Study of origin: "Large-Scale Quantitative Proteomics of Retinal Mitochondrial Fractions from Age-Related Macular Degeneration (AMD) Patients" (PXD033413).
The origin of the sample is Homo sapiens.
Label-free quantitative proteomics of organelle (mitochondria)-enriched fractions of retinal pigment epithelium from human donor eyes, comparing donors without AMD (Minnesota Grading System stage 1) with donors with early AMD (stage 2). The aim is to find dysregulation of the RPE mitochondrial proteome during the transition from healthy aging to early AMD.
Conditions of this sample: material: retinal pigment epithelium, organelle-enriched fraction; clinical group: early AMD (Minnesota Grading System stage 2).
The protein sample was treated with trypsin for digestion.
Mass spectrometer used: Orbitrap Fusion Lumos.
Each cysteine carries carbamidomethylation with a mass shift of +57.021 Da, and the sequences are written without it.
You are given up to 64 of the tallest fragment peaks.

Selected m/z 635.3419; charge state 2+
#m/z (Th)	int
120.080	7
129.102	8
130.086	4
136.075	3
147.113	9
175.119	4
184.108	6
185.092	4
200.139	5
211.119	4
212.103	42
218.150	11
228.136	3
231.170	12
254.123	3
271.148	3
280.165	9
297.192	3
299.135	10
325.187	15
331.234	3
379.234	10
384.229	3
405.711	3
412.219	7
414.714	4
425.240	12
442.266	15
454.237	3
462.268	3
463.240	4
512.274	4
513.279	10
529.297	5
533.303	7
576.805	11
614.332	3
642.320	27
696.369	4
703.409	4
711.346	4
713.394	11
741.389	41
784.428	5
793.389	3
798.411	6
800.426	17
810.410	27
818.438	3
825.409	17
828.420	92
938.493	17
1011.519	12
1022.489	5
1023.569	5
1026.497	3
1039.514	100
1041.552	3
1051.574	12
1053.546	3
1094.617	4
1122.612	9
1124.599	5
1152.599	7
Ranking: {"NRLEEVSPNLV": "high"}
PTMs: none; Calculated monoisotopic mass: 1268.6725 Da; Bonds covered: 8 of 10; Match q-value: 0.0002; Species: Homo sapiens; Neutral mass: 1268.669 Da; Cleavage: one end was not made by the enzyme; Stretches of unproven order: N1-R2, L3-E4
What each peak is:
ion	m/z
b9	1039.514
b7	828.420
int PN	212.103
b6	741.389
b5	642.320
b7-H2O	810.410
a7	800.426
int PNL	325.187
y4	442.266
y2	231.170
a9	1011.519
y4-NH3	425.240
a6	713.394
b10++	576.805
int SPN	299.135
b4	513.279
int SPNL	412.219
b10	1152.599
int PN-CO	184.108
int NL-CO	200.139
a10	1124.599
y5	529.297
b9-NH3	1022.489
y5-NH3	512.274
b7++	414.714
b8++	463.240
int SP	185.092
b2	271.148
int NL	228.136
b8-H2O++	454.237
b2-NH3	254.123
b7-H2O++	405.711